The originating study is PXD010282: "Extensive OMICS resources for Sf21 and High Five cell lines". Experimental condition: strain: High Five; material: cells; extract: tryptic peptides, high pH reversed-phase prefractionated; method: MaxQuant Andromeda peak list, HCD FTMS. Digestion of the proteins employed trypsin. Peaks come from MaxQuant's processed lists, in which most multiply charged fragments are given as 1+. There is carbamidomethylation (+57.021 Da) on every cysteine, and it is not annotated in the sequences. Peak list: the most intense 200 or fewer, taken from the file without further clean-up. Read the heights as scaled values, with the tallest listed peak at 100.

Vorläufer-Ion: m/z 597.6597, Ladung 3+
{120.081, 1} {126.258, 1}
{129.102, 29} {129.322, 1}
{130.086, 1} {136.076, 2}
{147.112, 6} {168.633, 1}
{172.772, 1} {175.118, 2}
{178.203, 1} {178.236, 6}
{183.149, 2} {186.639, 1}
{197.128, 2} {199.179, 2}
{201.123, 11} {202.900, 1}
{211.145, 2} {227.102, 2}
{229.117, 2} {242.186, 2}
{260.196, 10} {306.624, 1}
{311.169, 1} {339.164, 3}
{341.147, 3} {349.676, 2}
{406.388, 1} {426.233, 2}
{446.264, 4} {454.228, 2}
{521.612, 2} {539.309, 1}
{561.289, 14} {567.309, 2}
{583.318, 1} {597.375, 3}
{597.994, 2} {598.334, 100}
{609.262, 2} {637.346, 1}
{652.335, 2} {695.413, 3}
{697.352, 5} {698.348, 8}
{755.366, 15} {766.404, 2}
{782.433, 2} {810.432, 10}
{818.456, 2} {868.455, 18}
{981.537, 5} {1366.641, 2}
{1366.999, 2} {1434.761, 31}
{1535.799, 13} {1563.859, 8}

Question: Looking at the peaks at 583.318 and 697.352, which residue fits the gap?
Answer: The separation is 114.034, consistent with asparagine (N) at residue mass 114.043.

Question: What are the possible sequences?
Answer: {"DIKPENLLIGHN(deam)GELK": "confident, 99%"}

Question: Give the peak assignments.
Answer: y1 +K 147.112, y2 +L 260.196, y4 +GE 446.264, y5 +N(deam) 561.289, y6 +H 698.348, y6²⁺ 349.676, y7 +G 755.366, y8 +I 868.455, y9 +L 981.537, y13 1434.761, b2 +DI 229.117, b5 +KPE 583.318, b6 +N 697.352, b7 +L 810.432, b14²⁺ 766.404, y1-H2O 129.102, y1-NH3 130.086, y2-H2O 242.186, y10-NH3²⁺ 539.309, a2 201.123, int PE 227.102, int PEN 341.147, int PENL 454.228